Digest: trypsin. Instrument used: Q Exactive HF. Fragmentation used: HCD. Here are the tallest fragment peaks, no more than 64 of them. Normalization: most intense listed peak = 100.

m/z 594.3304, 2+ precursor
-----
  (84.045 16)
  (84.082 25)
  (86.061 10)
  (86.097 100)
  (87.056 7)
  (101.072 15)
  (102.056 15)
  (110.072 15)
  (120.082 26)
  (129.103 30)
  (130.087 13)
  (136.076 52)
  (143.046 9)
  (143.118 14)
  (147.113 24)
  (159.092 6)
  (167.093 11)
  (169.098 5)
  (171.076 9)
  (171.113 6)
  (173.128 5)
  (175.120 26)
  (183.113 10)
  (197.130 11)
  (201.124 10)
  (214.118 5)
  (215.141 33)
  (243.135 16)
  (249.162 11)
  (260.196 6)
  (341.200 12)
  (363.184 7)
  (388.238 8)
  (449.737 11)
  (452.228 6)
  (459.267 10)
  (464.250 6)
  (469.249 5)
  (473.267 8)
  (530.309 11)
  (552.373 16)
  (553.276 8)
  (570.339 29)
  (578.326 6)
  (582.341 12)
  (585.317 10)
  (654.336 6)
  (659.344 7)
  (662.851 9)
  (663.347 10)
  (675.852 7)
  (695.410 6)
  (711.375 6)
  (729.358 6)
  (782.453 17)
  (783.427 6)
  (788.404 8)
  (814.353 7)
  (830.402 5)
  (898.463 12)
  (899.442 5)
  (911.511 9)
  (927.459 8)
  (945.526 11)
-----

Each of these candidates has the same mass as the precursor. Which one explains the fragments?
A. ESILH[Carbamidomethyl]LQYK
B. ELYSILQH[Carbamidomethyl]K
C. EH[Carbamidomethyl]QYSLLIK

Candidate B, ELYSILQH[Carbamidomethyl]K. The b and y ions that match come to 1 for A, 9 for B and 2 for C.

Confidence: 0.90
Ions assigned: immonium L/I (86.097); immonium Y (136.076); a2 (215.141); y1-H2O (129.103); immonium K-NH3 (84.082); y1 (147.113); y6 (782.453); b2 (243.135); immonium E-H2O (84.045); immonium Q (101.072); a1 (102.056); immonium H (110.072); y1-NH3 (130.087); y2 (341.200); y4 (582.341); y7 (945.526); parent-H2O++ (585.317); internal SI (201.124); internal SI-H2O (183.113); y7++ (473.267); y7-H2O++ (464.250); y3-NH3 (452.228); y5 (695.410); internal SI-CO (173.128); y3 (469.249)